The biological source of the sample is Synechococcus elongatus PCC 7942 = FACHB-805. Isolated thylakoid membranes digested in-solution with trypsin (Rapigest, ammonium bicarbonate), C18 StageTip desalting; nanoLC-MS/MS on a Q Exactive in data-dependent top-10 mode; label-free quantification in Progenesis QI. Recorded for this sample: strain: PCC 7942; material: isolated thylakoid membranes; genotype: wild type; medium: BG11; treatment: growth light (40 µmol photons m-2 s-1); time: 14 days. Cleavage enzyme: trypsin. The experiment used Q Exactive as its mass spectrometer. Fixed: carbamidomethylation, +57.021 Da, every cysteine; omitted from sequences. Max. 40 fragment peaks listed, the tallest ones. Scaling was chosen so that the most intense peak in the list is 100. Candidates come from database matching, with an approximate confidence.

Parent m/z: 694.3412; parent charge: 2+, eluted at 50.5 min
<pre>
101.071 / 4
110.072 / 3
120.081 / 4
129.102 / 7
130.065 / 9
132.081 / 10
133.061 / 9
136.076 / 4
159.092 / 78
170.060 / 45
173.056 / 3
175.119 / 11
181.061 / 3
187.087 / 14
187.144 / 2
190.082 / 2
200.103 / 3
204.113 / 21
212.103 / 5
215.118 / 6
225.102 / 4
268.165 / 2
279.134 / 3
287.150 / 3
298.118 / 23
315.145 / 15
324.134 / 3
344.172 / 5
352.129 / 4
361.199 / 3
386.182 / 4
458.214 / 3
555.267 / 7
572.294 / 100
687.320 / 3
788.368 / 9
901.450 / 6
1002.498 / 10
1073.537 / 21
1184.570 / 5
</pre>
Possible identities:
#1 WQATLTDPNWR (prob. 0.99)
PTMs: none
Molecular formula: C63H90N18O18
Calculated mass: 1386.6680 Da
Mass error: -0.1 ppm
Backbone bonds with an ion: 8 of 10
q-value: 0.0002
Observed mass: 1386.668 Da
Stretches of unproven order: W1-Q2, P8-N9
Ions assigned:
mz,ion
175.119,y1 +R
361.199,y2 +W
572.294,y4 +PN
687.320,y5 +D
788.368,y6 +T
901.450,y7 +L
1002.498,y8 +T
1073.537,y9 +A
315.145,b2 +WQ
386.182,b3 +A
344.172,y2-NH3
458.214,y3-NH3
555.267,y4-NH3
1184.570,y10-NH3
298.118,b2-NH3
287.150,a2
200.103,int. QA
212.103,int. PN
101.071,immonium Q
159.092,immonium W